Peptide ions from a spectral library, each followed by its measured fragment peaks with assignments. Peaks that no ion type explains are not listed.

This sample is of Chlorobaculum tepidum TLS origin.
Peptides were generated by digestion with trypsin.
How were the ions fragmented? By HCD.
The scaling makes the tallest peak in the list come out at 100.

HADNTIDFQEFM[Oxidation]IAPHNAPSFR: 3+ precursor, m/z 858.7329
181.1085 / 9 (a2)
201.1232 / 12 (internal ID-CO)
207.1230 / 7 (internal PH-CO)
209.1030 / 28 (b2)
229.1181 / 17 (internal ID)
235.1077 / 10 (internal SF)
235.1199 / 14 (internal PH)
263.1020 / 7 (internal DF)
306.1210 / 14 (b3-H2O)
405.1767 / 9 (internal FQE)
414.7089 / 12 (y7(2+))
463.2357 / 17 (y8(2+))
506.2716 / 24 (y4)
539.2193 / 12 (b5)
577.3066 / 11 (y5)
652.3055 / 16 (b6)
691.3505 / 24 (y6)
767.3325 / 26 (b7)
828.4110 / 14 (y7)
908.4349 / 14 (y8-NH3)
914.4014 / 11 (b8)
925.4627 / 100 (y8)
996.4988 / 36 (y9)
1042.4512 / 13 (b9)
1109.5851 / 22 (y10)
1171.5013 / 27 (b10)
Posterior probability: 0.99

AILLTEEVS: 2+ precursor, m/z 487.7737
185.1283 / 96 (b2)
205.1179 / 33 (y2)
298.2126 / 100 (b3)
310.2130 / 20 (internal LLT-H2O)
328.2226 / 14 (internal LLT)
342.1293 / 12 (internal TEE-H2O)
360.1404 / 68 (internal TEE)
383.3026 / 10 (a4)
411.2968 / 18 (b4)
457.2659 / 12 (internal LLTE)
459.2090 / 12 (internal TEEV)
473.2245 / 30 (internal LTEE)
494.3318 / 12 (b5-H2O)
512.3442 / 10 (b5)
623.3765 / 20 (b6-H2O)
641.3857 / 11 (b6)
752.4193 / 13 (b7-H2O)
770.4310 / 11 (b7)
Posterior probability: 0.99

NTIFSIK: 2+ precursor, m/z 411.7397
188.1031 / 36 (a2)
198.0875 / 17 (b2-H2O)
216.0980 / 20 (b2)
242.1865 / 7 (y2-H2O)
260.1971 / 44 (y2)
311.1716 / 7 (b3-H2O)
312.1560 / 5 (b3-NH3)
330.1817 / 24 (internal IFS-H2O)
347.2291 / 53 (y3)
348.1921 / 16 (internal IFS)
476.2872 / 14 (y4-H2O)
494.2975 / 100 (y4)
607.3813 / 31 (y5)
708.4285 / 6 (y6)
Posterior probability: 0.99

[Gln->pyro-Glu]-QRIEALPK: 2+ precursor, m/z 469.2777
226.1549 / 20 (y2-H2O)
227.1391 / 3 (y2-NH3)
244.1655 / 75 (y2)
268.1402 / 5 (b2)
314.1703 / 2 (internal IEA)
357.2494 / 3 (y3)
364.1984 / 4 (b3-NH3)
428.2845 / 2 (y4)
482.2719 / 3 (a4)
493.2404 / 5 (b4-NH3)
510.2673 / 28 (b4)
553.3095 / 11 (a5)
564.2793 / 4 (b5-NH3)
581.3045 / 67 (b5)
666.3931 / 66 (a6)
694.3879 / 100 (b6)
Posterior probability: 0.99